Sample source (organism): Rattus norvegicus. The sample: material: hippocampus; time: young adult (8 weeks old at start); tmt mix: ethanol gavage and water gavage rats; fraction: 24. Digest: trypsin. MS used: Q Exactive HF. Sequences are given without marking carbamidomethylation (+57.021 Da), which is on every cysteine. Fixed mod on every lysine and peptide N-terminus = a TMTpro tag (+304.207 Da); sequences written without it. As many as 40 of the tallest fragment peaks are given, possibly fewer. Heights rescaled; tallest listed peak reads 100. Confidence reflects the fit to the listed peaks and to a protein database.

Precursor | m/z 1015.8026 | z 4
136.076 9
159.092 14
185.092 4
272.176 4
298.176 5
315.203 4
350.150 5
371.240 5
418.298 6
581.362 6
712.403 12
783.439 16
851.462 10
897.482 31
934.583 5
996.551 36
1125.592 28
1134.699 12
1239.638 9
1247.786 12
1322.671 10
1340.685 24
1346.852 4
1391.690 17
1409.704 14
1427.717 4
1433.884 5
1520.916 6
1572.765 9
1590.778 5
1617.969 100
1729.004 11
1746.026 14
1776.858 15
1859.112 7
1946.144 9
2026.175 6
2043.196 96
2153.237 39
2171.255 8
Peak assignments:
371.240  y3
934.583  y5
1134.699  y7
1247.786  y8
1346.852  y9
1433.884  y10
1520.916  y11
1617.969  y12
1746.026  y13
1859.112  y14
1946.144  y15
2043.196  y16
2171.255  y17
418.298  b1
581.362  b2
712.403  b3
783.439  b4
897.482  b5
996.551  b6
1125.592  b7
1239.638  b8
1340.685  b9
1427.717  b10
1590.778  b11
1776.858  b12
1729.004  y13-NH3
2026.175  y16-NH3
2153.237  y17-H2O
1322.671  b9-H2O
1409.704  b10-H2O
1572.765  b11-H2O
185.092  internal PS
298.176  internal PSL
350.150  internal YW
136.076  imm. Y
159.092  imm. W
Proposed peptide: IYMANVENTSYWLQPSLQPSSVISIMKPVR (0.99)
Calculated monoisotopic mass: 4059.1823 Da; Explained intensity: 94%; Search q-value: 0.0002; Measured neutral mass: 4059.181 Da; Stretches of unproven order: S24-I25, M26-K27, P28-R30